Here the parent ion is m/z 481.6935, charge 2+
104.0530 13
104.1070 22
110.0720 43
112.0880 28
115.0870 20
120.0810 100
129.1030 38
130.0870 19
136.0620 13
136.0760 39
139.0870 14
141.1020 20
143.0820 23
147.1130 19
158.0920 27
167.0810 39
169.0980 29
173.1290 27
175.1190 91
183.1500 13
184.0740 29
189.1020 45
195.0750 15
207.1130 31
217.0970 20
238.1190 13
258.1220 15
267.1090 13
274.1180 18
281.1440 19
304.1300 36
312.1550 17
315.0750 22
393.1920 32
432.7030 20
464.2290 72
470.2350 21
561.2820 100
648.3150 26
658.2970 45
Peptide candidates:
1. S(ph)FSPASMR | near certain, 99%
Theoretical neutral mass: 961.3729 Da
Precursor mass error: -0.4 ppm
Share of listed intensity explained: 53%
Bonds covered: 5 of 7
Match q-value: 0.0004
Source protein: Uncharacterized protein (NCU07541, Q7S307)
Neutral mass: 961.372 Da
Order taken from the database: S1-F2, S6-M7
Peak annotations: 104.0530 [M immonium], 112.0880 [R-NH3 immonium], 120.0810 [F immonium], 141.1020 [internal-PA-CO], 158.0920 [y1-NH3], 169.0980 [internal-PA], 175.1190 [y1], 217.0970 [b2-H3PO4], 281.1440 [y5²⁺], 304.1300 [b3-H3PO4], 315.0750 [b2], 393.1920 [y3], 432.7030 [precursor-H3PO4²⁺], 464.2290 [y4], 561.2820 [y5], 648.3150 [y6]

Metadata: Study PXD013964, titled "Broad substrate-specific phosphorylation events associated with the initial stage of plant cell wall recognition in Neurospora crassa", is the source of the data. The biological source of the sample is Neurospora crassa. The sample: strain: FGSC 2489; genotype: wild type; medium: Vogel's salts, pre-grown on 2% sucrose; treatment: glucomannodextrins; dose: 2 mM; time: 2 minute; extract: IMAC phosphopeptide enrichment. Protein digestion was performed with trypsin. Note that the instrument was Q Exactive.